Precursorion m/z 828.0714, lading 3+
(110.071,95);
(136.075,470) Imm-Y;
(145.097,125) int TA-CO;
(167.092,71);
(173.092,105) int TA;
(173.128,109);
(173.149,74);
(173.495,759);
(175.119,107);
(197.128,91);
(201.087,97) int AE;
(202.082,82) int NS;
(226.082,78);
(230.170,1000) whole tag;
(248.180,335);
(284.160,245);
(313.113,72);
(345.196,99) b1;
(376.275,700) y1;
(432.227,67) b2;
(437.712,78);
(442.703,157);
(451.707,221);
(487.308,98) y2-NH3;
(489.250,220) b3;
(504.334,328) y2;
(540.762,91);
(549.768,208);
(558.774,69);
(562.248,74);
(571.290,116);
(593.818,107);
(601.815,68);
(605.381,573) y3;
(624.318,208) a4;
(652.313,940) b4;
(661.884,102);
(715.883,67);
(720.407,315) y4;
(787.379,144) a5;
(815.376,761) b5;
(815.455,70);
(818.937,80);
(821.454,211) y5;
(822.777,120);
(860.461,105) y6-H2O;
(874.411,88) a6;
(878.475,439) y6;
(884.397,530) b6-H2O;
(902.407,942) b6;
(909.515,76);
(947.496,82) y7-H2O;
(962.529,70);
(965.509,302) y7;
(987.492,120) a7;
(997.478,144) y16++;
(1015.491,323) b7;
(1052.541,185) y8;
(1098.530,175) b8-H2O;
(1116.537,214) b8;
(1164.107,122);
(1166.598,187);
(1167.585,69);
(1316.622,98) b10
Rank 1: (tmt)-DSGYYSLTAENSSGTDTQK(tmt)
Est. probability: 99%
Monoisotopic mass: 2481.1913 Da
Explained intensity: 71%
Backbone bonds with an ion: 17 of 18
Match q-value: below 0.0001

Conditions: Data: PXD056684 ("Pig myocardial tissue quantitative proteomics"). In terms of species, the sample is from Sus scrofa domesticus. Recorded for this sample: strain: Large White; material: myocardial tissue. Protease used: trypsin. The measurements used Orbitrap Fusion as the mass spectrometer and HCD for fragmentation.